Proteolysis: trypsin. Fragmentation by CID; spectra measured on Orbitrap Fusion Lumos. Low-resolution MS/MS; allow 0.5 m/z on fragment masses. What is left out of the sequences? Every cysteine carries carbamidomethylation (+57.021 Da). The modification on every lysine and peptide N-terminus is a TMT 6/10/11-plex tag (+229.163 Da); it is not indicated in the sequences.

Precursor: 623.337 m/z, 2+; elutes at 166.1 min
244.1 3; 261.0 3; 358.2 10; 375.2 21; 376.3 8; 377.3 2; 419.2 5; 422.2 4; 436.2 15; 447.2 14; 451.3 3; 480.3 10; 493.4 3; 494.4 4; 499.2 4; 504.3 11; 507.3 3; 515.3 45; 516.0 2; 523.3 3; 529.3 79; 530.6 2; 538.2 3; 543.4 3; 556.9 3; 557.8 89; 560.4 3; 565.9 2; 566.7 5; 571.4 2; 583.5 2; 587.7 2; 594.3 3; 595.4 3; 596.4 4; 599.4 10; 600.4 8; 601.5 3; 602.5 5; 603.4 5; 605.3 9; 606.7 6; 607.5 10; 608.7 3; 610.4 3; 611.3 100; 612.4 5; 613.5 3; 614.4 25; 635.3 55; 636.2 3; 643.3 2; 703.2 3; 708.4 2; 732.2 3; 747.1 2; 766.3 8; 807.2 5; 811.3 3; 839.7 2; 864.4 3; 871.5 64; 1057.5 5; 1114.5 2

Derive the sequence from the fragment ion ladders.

Precursor (2+) at m/z 623.337: neutral mass 1244.659 Da.

y series, C-terminal residue first, counted from water plus a proton (19.018):
y 375.2: +356.2 = an unassigned stretch
y 538.2: +163.0 = Y
y 635.3: +97.1 = P
y 766.3: +131.0 = M
Intact peptide (MH+) less the final y ion: 479.4 = a gap, perhaps H + L/I, or S + Y, after taking off the terminal +229.16

b series | from N-terminus | start H+ (1.007):
b2 480.3: +479.3 = a gap, perhaps H + L/I, or S + Y, after taking off the terminal +229.16
b3 611.3: +131.0 = M
b4 708.4: +97.1 = P
b5 871.5: +163.1 = Y
b6 1057.5: +186.0 = W
b7 1114.5: +57.0 = G
(MH+ - H2O) less the final b ion: 113.2 = L/I

From these steps alone: [479.3 Da]MPYWGL. L is written for L/I.

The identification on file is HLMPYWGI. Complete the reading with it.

479.3 = [TMT6plex]-HL (calculated 479.306)
Its calculated mass is 1244.658 Da, and the precursor gives 1244.659.

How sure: 99%
Peak annotations:
* 611.3 = b3
* 557.8 = b7++
* 529.3 = b6++
* 871.5 = b5
* 635.3 = y5
* 614.4 = prec-H2O++
* 375.2 = y3
* 436.2 = b5++
* 358.2 = y3-NH3
* 480.3 = b2
* 766.3 = y6
* 612.4 = b3 iso1
* 1057.5 = b6
* 636.2 = y5 iso1
* 538.2 = y4
* 708.4 = b4
* 1114.5 = b7